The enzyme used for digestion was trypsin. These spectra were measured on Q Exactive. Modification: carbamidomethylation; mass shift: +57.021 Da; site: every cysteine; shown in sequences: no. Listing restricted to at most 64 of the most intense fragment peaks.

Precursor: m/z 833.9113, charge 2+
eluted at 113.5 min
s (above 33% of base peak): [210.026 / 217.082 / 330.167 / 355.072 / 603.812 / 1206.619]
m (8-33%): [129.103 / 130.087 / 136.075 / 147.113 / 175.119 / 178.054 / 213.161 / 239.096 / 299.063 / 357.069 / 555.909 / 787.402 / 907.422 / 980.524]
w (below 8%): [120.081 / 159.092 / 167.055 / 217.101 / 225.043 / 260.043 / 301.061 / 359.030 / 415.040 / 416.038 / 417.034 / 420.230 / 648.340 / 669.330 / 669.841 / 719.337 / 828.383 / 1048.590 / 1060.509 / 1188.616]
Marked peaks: 120.081 Imm-F | 129.103 y1-H2O | 130.087 y1-NH3 | 147.113 y1 | 159.092 Imm-W | 217.082 b2 | 330.167 b3 | 603.812 y10^2+ | 648.340 y5 | 669.330 y11^2+ | 980.524 y8 | 1188.616 y10-H2O | 1206.619 y10
Candidates, best first: {"TDLMPEGFKIDSWK": "99%"}
Mods: none; Elemental formula: C76H115N17O23S; Monoisotopic mass: 1665.8072 Da; Measured neutral mass: 1665.808 Da